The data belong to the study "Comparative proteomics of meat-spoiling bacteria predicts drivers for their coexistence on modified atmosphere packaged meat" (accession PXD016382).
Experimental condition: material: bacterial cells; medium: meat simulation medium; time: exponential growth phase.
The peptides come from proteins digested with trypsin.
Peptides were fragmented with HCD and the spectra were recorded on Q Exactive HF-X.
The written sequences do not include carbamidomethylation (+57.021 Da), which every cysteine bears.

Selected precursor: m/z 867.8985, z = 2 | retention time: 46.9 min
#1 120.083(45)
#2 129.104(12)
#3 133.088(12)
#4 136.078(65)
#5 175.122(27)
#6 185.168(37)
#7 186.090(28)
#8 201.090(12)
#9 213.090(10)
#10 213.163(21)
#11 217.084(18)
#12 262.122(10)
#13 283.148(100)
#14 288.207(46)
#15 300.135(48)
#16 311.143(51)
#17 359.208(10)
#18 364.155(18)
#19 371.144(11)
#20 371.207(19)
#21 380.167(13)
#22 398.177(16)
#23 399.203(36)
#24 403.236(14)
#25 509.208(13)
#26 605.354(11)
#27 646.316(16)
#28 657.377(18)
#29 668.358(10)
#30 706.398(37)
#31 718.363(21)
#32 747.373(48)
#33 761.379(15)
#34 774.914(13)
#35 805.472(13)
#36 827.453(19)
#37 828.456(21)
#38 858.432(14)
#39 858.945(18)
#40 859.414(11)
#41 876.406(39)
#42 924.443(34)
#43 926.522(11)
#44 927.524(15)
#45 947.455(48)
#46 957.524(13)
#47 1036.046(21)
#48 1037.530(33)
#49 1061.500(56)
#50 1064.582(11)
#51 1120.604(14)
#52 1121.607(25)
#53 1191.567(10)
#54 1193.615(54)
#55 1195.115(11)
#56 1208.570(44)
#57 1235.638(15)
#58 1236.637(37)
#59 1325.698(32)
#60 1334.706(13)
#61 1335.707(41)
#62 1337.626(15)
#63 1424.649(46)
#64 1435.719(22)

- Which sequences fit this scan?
  YFSEFNAETQDDLR
Reliability: 99%

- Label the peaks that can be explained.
  F immonium	120.083
Y immonium	136.078
y1	175.122
internal NA	186.090
internal AE	201.090
internal SE	217.084
internal FN	262.122
a2	283.148
y2	288.207
b2	311.143
internal FSE	364.155
b3-18	380.167
b3	398.177
y3	403.236
b4-18	509.208
y6	747.373
y8	947.455
y9	1061.500
y10	1208.570
y11	1337.626
y12	1424.649

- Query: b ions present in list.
  b2 and b3.

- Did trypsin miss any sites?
  It has none.